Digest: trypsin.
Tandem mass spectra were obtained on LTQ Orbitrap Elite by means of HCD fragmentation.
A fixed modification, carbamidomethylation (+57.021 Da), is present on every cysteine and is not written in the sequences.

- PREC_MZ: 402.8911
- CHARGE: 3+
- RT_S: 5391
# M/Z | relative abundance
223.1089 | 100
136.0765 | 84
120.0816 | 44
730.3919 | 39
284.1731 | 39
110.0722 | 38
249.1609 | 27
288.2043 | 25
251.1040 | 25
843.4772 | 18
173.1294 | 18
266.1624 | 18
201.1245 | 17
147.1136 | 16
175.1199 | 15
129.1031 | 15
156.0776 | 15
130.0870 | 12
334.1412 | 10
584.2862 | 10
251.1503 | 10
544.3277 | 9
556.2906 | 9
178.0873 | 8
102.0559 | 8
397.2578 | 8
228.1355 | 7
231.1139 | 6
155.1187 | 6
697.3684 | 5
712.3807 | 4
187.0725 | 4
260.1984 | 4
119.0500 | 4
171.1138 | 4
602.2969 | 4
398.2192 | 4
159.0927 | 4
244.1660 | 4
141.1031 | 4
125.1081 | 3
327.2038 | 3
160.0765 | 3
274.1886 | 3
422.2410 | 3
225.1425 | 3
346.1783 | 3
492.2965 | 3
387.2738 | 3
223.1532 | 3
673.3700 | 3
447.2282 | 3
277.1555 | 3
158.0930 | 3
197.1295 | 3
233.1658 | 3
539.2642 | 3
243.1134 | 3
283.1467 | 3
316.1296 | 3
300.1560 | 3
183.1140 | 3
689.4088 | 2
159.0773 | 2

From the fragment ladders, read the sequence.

With a charge of 3+, the precursor at m/z 402.8911 amounts to 1205.651 Da as a neutral molecule.

Start at 19.018 (water plus a proton) and follow the y series from the C-terminus:
y1 147.1136: +128.0958 = K
y2 284.1731: +137.0595 = H
y3 397.2578: +113.0847 = L/I
y4 544.3277: +147.0699 = F
y5 673.3700: +129.0423 = E
y6 730.3919: +57.0219 = G
y7 843.4772: +113.0853 = L/I
Between the last y ion and the whole peptide (MH+): 363.18 = a gap that this step does not resolve

These singly charged ions give only part of the sequence: (363.18 Da)LGEFLHK. Mass does not tell L from I, so L stands for either.

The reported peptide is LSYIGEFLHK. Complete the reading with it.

363.18 Da is LSY, whose residues add up to 363.179.
Whole peptide: calculated 1205.644 Da, measured 1205.651.

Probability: 99%
Peak labels: 102.0559 is imm E, 110.0722 is imm H, 120.0816 is imm F, 129.1031 is y1-H2O, 130.0870 is y1-NH3, 136.0765 is imm Y, 147.1136 is y1, 159.0773 is internal GE-CO, 171.1138 is internal IG, 173.1294 is a2, 183.1140 is b2-H2O, 187.0725 is internal GE, 201.1245 is b2, 223.1089 is internal SY-CO, 249.1609 is internal YI-CO, 251.1040 is internal SY, 251.1503 is internal LH, 266.1624 is y2-H2O, 277.1555 is internal YI, 284.1731 is y2, 300.1560 is internal IGE, 316.1296 is internal GEF-H2O, 334.1412 is internal GEF, 346.1783 is b3-H2O, 397.2578 is y3, 398.2192 is internal FLH, 422.2410 is y7++, 447.2282 is internal IGEF, 544.3277 is y4, 673.3700 is y5, 712.3807 is y6-H2O, 730.3919 is y6, 843.4772 is y7